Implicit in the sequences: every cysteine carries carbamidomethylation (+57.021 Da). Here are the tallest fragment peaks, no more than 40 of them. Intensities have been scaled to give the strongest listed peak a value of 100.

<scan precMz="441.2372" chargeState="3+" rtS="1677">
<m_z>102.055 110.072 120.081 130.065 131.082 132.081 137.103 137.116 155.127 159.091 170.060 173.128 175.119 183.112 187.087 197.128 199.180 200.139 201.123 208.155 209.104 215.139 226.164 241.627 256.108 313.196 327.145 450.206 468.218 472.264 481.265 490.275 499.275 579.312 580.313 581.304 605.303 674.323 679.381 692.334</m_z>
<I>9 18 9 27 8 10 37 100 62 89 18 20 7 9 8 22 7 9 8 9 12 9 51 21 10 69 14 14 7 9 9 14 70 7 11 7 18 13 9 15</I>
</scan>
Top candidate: ELK[Label:13C(6)15N(2)]EDSLWSAK[Label:13C(6)15N(2)]
Estimated probability: 90%
PTMs: a heavy SILAC label on K3 and a heavy SILAC label on K11
Elemental formula: C46[13C]12H92N10[15N]4O20
Precursor mass error: +0.1 ppm
Intensity explained: 67%
Bond coverage: 4 of 10
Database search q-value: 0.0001
Protein match: Nibrin (NBN, O60934)
Position in protein: 625-635
Precursor neutral mass: 1320.690 Da
Matched peaks:
102.055: a1+
137.116: y1-H2O+
155.127: y1+
159.091: immonium W
173.128: int SL-CO
183.112: int SL-H2O
201.123: int SL
208.155: y2-H2O+
215.139: a2+
226.164: y2+
241.627: y4-NH3++
313.196: y3+
468.218: int K[Label:13C(6)15N(2)]EDS
481.265: y4-H2O+
490.275: b4-H2O+
499.275: y4+
605.303: b5-H2O+
692.334: b6-H2O+

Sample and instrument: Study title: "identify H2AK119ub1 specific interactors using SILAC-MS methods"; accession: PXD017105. The sample originates from Homo sapiens. Sample conditions: strain: HEK293T; material: nuclear extract pull-down; extract: mononucleosome pull-down, in-gel digest; bait: H2AK119ub1 mononucleosome and unmodified H2A mononucleosome mixed. The sample was digested using trypsin. Measured on Q Exactive (HCD).